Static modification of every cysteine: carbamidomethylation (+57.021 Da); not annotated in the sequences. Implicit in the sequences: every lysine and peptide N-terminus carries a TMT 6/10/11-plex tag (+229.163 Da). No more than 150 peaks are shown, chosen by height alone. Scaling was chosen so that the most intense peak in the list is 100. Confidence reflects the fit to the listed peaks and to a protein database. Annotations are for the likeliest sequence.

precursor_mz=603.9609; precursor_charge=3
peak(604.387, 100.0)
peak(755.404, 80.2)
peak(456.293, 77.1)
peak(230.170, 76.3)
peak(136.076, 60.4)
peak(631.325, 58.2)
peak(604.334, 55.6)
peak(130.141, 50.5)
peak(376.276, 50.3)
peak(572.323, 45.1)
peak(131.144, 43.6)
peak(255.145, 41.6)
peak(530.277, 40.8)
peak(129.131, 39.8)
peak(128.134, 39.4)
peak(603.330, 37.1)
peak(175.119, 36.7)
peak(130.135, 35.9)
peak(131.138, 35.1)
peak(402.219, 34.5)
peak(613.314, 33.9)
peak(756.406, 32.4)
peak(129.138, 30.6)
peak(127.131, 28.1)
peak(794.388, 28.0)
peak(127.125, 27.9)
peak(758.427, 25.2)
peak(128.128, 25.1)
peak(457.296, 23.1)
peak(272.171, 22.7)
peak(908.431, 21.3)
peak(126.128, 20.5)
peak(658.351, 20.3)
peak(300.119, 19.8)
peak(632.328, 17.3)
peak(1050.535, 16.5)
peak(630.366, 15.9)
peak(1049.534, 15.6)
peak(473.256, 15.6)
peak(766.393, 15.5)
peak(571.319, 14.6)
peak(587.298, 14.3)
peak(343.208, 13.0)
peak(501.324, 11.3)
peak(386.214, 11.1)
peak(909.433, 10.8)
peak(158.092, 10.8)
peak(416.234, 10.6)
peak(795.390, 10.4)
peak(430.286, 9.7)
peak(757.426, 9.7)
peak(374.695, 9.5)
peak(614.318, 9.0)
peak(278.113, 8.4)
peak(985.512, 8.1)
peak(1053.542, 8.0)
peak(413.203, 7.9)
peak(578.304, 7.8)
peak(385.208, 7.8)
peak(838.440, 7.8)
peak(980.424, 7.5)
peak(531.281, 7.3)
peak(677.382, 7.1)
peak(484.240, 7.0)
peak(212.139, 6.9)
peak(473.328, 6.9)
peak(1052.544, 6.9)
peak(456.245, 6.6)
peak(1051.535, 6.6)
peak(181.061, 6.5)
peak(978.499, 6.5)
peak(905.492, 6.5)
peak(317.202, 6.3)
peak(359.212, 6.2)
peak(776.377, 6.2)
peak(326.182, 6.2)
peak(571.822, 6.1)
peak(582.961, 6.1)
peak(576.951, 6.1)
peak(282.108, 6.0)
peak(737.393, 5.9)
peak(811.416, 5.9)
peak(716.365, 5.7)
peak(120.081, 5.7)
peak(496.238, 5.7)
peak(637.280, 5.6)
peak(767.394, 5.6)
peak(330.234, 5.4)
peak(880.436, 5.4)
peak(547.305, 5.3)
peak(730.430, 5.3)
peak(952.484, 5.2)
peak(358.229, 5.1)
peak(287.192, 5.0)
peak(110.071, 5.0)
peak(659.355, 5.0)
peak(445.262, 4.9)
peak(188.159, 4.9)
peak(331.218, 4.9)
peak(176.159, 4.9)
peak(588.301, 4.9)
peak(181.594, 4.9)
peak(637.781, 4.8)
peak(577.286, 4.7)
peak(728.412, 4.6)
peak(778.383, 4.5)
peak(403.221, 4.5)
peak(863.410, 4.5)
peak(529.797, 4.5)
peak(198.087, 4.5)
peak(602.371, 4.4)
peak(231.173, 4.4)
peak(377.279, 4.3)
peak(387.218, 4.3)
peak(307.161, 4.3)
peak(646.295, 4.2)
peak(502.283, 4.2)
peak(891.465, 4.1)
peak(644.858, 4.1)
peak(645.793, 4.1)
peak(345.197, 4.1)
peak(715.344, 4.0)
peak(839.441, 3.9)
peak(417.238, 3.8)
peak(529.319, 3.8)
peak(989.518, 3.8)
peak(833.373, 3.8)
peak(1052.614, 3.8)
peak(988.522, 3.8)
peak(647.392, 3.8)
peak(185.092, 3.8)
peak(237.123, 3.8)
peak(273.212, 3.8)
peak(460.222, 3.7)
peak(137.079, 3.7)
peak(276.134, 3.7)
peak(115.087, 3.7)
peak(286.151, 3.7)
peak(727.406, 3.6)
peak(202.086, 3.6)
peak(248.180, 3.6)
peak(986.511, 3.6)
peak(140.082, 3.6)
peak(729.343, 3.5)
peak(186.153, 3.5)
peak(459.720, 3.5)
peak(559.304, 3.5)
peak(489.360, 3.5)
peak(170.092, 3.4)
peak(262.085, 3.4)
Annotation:
175.119  y1
272.171  y2
343.208  y3
456.293  y4
571.319  y5
658.351  y6
755.404  y7
287.192  b1
402.219  b2
473.256  b3
530.277  b4
631.325  b5
794.388  b6
908.431  b7
158.092  y1-NH3
255.145  y2-NH3
326.182  y3-NH3
737.393  y7-H2O
838.440  y8-CH4SO
952.484  y9-CH4SO
613.314  b5-H2O
776.377  b6-H2O
445.262  a3
502.283  a4
603.330  a5
766.393  a6
880.436  a7
185.092  int(PS)
262.085  int(NM[Oxidation])
278.113  int(YN)
282.108  int(PSD-H2O)
300.119  int(PSD)
413.203  int(PSDL)
484.240  int(PSDLA)
136.076  imm Y
230.170  whole tag
126.128  tag reporter
127.125  tag reporter
127.131  tag reporter
128.128  tag reporter
128.134  tag reporter
129.131  tag reporter
129.138  tag reporter
130.135  tag reporter
130.141  tag reporter
131.138  tag reporter
131.144  tag reporter
137.079  imm Y M+1
231.173  whole tag M+1
403.221  b2 M+1
457.296  y4 M+1
531.281  b4 M+1
614.318  b5-H2O M+1
632.328  b5 M+1
659.355  y6 M+1
756.406  y7 M+1
767.394  a6 M+1
795.390  b6 M+1
839.441  y8-CH4SO M+1
909.433  b7 M+1
Top candidate: GDAGTYNM[Oxidation]PSDLAPR (prob. 0.99)
Formula: C73[13C]4H121N20[15N]O27S
Error: +2.4 ppm
Explained intensity: 64%
Cleavages seen: 14 of 14
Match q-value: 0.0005

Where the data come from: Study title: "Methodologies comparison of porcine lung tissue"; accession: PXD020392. Biological source: Sus scrofa domesticus. The study compares lung proteomes of control pigs and pigs that breathed hydrogen sulfide, using this as a test case for MS2, SPS-MS3 and real-time-search MS3 acquisition of TMT-labelled peptides. All conditions are pooled in one TMT 11-plex, so each run holds a mix of control and H2S samples and differs only in acquisition method. Lung proteins extracted by boiling in SDS/NP-40 lysis buffer, BCA and in-gel quantitation, TMT 11-plex labelling, peptide fractionation, Orbitrap LC-MS with MS2, SPS-MS3 or RTS-MS3 acquisition. Experimental condition: material: lung tissue; tmt mix: control and hydrogen sulfide inhalation lung samples; fraction: fraction 4. Peptides were produced with trypsin as the protease. Mass spectrometer Orbitrap Fusion Lumos, fragmentation HCD.